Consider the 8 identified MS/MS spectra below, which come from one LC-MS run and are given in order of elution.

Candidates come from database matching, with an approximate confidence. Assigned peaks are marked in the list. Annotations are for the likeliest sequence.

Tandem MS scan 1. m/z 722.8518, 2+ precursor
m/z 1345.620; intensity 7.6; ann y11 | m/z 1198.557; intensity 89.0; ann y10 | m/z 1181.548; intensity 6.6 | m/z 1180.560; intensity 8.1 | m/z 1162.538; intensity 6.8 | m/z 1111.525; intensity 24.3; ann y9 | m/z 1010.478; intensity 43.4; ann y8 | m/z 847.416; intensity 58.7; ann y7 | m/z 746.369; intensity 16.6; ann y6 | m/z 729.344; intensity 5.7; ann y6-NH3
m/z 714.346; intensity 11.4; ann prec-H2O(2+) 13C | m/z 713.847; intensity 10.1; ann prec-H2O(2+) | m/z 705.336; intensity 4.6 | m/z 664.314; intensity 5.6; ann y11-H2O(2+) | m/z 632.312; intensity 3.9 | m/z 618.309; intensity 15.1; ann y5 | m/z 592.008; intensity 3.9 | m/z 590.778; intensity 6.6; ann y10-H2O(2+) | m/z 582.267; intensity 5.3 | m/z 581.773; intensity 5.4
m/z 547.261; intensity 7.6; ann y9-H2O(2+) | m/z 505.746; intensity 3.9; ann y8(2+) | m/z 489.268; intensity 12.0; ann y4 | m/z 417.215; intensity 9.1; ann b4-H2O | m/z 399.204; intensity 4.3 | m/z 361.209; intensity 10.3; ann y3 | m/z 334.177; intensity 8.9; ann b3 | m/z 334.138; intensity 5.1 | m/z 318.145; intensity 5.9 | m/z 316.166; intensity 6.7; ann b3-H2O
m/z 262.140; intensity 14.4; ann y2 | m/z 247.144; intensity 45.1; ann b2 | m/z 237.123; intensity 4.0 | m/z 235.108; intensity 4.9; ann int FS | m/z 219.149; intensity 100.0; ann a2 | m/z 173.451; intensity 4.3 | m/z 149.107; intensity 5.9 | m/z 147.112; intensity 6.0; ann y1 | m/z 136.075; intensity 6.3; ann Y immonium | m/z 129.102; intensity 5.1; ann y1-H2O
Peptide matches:
  VFSTYTQEQVDK [0.99]
Precursor error: +0.6 ppm; Observed mass: 1443.689 Da; Order not shown by the fragments: none

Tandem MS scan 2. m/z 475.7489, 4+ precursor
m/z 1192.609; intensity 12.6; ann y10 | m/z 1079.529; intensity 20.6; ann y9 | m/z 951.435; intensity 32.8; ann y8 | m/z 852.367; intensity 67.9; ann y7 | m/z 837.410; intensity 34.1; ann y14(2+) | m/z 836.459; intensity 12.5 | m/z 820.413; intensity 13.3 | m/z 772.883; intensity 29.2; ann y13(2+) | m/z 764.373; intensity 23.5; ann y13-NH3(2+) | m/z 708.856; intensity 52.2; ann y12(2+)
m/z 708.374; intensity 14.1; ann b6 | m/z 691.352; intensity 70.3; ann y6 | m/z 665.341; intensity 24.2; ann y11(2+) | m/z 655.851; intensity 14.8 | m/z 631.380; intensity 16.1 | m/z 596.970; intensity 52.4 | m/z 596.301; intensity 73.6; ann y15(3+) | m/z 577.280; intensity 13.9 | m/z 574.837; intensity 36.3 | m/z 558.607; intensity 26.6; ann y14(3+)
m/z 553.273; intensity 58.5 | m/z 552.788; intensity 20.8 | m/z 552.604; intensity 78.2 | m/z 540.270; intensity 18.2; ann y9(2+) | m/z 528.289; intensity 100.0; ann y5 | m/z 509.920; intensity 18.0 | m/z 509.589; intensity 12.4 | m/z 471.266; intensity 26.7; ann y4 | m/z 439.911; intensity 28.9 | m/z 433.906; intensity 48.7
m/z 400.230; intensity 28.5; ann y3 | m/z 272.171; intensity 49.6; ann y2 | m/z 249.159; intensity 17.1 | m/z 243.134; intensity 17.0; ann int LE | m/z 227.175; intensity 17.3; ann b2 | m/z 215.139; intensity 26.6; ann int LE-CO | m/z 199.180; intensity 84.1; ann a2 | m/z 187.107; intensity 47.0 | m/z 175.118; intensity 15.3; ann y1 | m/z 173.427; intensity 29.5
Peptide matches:
  LLEQSHLKVC[+58.0055]YGAQPR [0.90]
Observed mass: 1898.966 Da

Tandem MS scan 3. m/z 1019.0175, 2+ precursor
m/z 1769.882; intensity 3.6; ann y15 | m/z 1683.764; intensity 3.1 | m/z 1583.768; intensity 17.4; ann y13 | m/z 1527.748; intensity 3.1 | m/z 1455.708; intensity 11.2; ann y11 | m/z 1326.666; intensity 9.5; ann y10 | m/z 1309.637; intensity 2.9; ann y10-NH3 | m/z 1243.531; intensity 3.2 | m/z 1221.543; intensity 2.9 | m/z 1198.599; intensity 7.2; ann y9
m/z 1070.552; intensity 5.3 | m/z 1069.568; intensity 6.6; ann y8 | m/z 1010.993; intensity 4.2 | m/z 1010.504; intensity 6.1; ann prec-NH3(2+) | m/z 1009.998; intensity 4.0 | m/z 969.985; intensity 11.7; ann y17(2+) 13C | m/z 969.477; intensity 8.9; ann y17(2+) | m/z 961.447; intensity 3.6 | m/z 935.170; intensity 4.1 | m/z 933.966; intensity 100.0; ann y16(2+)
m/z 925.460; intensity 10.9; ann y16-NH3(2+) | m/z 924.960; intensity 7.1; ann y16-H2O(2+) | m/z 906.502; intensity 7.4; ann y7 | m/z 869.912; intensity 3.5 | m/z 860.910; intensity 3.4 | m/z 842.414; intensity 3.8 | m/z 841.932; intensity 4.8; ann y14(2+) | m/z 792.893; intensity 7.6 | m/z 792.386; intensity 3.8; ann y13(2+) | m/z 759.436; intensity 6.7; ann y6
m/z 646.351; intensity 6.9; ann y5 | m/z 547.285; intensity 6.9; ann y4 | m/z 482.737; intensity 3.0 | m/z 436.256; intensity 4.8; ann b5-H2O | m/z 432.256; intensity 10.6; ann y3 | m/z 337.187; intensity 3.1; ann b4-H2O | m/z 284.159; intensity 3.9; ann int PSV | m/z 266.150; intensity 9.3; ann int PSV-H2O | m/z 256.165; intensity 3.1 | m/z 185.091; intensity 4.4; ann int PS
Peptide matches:
  VAPSVGAEQEYFLVDREK [0.99]
Precursor error: -0.5 ppm; Observed mass: 2036.020 Da; Order not shown by the fragments: G6-A7, R16-K18

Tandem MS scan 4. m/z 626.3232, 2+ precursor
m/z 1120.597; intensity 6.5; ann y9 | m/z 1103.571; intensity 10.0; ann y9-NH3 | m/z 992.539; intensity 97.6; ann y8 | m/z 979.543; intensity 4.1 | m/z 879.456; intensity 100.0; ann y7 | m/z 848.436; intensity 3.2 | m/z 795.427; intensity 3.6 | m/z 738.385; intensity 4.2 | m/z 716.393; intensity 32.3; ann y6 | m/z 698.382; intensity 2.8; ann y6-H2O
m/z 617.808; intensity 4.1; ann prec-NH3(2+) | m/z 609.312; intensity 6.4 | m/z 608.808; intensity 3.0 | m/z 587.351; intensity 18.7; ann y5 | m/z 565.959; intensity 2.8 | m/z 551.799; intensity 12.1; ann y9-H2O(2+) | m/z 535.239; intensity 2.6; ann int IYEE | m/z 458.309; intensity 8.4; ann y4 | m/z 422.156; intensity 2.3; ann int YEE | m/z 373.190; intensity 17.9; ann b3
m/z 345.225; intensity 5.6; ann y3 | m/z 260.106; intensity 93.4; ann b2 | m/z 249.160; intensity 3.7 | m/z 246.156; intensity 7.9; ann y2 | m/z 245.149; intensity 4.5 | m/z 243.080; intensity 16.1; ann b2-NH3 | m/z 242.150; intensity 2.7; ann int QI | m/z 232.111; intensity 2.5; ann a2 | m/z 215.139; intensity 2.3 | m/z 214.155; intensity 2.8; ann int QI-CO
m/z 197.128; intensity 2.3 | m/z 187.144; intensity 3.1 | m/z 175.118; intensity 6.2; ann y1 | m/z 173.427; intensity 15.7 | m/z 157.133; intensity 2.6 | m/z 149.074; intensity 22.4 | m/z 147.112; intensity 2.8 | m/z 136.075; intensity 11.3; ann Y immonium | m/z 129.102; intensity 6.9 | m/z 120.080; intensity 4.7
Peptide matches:
  MQIYEELVAR [0.99]
Precursor error: -0.8 ppm; Observed mass: 1250.632 Da; Order not shown by the fragments: none

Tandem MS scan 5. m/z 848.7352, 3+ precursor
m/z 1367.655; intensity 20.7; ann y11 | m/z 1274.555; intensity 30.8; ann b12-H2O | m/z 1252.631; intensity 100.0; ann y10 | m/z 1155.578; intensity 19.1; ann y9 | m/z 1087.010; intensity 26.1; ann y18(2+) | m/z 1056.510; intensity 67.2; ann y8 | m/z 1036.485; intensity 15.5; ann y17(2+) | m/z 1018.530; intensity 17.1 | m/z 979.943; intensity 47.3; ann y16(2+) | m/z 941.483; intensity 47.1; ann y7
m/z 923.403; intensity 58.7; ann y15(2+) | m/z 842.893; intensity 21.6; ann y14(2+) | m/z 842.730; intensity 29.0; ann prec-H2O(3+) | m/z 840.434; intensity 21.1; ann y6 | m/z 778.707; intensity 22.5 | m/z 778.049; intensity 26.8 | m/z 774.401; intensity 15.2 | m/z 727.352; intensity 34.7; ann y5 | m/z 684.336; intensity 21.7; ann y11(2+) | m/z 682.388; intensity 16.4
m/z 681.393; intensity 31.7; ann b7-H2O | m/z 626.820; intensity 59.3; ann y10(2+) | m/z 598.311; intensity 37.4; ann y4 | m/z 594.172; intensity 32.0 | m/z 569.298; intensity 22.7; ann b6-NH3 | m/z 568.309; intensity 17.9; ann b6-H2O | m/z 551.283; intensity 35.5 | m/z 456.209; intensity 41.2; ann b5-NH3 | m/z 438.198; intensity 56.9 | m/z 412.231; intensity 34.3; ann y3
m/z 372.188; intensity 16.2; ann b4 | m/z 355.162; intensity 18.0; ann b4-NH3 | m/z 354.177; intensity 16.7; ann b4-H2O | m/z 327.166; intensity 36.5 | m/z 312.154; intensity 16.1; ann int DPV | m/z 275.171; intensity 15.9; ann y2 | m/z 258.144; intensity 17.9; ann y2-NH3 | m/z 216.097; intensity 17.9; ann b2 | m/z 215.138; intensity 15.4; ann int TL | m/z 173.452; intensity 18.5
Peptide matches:
  QSGVTLIC[+58.0055]TTDDPVDTLEWHQK [0.90]
Observed mass: 2543.184 Da

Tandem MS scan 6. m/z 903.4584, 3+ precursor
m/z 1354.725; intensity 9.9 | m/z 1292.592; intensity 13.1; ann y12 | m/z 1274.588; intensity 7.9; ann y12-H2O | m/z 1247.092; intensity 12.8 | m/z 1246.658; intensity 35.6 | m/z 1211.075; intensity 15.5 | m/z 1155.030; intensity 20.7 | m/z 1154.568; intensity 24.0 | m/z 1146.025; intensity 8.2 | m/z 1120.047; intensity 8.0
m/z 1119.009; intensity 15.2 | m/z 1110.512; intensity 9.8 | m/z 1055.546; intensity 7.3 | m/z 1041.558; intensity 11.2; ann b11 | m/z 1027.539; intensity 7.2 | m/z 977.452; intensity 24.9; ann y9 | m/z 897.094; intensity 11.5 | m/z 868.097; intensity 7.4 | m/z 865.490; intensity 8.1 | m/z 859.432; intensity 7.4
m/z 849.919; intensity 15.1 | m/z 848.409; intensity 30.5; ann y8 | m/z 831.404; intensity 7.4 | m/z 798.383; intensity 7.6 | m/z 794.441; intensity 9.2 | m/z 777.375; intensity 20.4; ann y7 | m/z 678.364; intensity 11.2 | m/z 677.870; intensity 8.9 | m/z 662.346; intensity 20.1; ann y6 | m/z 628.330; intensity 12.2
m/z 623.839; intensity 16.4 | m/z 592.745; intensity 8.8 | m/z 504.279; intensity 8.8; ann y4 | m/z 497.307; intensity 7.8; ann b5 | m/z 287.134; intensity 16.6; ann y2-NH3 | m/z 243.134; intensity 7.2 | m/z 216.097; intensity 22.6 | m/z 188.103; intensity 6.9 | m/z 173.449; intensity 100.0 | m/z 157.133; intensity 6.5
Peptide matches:
  IVGVQLGTTGDIYVSDLEADGTTVER [0.90]
Precursor error: -0.7 ppm; Observed mass: 2707.353 Da; Order not shown by the fragments: I1-Q5, L6-D11, I12-V14, S15-L17, G21-T22, T23-R26

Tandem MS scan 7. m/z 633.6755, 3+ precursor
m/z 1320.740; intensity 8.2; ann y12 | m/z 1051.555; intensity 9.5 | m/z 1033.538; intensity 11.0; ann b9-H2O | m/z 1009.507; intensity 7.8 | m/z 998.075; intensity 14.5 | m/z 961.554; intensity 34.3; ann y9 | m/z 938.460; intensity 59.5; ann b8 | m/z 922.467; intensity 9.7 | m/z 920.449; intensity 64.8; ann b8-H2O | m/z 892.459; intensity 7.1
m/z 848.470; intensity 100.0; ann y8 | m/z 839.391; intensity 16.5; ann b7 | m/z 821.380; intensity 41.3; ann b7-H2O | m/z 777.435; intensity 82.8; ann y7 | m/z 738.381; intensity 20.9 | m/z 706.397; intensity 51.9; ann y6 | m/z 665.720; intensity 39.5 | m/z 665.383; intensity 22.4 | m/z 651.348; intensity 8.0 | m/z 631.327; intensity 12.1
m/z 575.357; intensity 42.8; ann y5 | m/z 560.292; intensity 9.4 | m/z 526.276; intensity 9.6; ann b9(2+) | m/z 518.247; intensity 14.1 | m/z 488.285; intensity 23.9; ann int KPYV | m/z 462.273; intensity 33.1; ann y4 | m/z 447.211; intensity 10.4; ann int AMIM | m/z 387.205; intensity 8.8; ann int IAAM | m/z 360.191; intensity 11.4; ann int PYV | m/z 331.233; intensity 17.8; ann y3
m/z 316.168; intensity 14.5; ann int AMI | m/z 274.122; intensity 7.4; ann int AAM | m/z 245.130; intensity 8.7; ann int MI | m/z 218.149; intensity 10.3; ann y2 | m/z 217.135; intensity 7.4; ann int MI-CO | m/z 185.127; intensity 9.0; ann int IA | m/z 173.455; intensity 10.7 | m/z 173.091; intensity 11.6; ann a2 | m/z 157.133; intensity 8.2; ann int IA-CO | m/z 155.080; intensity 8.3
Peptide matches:
  EASYKPYVIAAMIMLAK [0.99]
Precursor error: +0.1 ppm; Observed mass: 1898.005 Da; Order not shown by the fragments: E1-K5, P6-Y7, A16-K17

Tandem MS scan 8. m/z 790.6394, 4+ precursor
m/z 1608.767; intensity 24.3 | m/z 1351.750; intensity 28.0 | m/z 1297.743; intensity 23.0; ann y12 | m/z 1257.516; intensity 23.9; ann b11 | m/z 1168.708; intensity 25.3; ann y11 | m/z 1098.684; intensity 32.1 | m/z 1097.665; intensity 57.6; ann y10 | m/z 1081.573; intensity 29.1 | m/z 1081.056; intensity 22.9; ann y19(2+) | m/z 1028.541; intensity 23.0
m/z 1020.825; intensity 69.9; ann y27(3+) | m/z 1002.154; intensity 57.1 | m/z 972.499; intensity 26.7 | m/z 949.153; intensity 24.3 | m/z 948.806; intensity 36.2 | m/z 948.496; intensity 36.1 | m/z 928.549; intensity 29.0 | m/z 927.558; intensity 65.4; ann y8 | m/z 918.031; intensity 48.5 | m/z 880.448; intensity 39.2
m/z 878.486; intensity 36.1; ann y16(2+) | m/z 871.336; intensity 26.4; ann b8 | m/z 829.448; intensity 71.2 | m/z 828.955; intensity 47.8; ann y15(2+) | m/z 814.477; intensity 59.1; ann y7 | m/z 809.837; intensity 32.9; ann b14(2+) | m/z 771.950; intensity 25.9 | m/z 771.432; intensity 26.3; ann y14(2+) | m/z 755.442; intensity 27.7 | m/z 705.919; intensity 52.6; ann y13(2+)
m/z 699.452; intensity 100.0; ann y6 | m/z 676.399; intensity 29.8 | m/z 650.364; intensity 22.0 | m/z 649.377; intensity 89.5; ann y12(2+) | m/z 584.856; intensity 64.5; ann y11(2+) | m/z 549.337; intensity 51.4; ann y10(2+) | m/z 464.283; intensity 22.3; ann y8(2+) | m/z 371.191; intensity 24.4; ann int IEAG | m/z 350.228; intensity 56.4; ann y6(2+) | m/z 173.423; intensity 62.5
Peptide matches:
  VGC[+58.0055]GFDAYKEEFVDMIEAGILDPVKVTR [0.90]
Observed mass: 3158.528 Da

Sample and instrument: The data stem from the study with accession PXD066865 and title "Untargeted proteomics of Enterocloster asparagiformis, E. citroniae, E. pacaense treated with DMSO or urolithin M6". Experimental condition: material: cell lysate; treatment: vehicle (DMSO); time: 4 h. Digestion: trypsin. Instrument = Orbitrap Fusion.